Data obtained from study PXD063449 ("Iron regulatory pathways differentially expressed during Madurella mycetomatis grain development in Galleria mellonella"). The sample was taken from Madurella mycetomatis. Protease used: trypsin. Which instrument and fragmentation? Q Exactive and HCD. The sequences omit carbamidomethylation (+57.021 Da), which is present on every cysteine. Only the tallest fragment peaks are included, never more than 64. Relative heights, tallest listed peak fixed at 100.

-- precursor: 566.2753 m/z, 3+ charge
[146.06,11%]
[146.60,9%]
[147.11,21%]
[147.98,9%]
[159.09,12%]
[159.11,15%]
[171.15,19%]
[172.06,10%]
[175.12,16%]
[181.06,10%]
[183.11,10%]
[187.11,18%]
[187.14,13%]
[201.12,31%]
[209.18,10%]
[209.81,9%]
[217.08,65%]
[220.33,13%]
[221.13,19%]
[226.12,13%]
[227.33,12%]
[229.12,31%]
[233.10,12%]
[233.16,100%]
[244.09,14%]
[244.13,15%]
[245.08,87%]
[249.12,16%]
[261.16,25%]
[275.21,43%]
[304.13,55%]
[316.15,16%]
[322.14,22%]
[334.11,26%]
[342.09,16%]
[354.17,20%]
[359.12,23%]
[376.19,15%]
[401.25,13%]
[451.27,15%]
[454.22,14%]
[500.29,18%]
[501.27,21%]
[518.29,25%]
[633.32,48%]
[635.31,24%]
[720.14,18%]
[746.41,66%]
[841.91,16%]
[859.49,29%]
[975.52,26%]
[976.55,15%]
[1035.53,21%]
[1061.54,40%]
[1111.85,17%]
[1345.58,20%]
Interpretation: FLDEMSDILDQDKK - 99%
Molecular formula: C73H117N17O27S
Theoretical neutral mass: 1695.8026 Da
Precursor mass error: +0.9 ppm
Matched intensity: 40%
Bond coverage: 9 of 13
Cleavage: one end was not made by the enzyme
Stretches of unproven order: F1-L2, E4-M5, S6-D7, Q11-D12
Peak assignments:
147.11: y1
187.11: y3-17^2+
233.16: a2
261.16: b2
275.21: y2
316.15: internal SDI
334.11: internal MSD
359.12: internal DQD
376.19: b3
500.29: y4-18
501.27: y4-17
518.29: y4
633.32: y5
746.41: y6
859.49: y7
1061.54: y9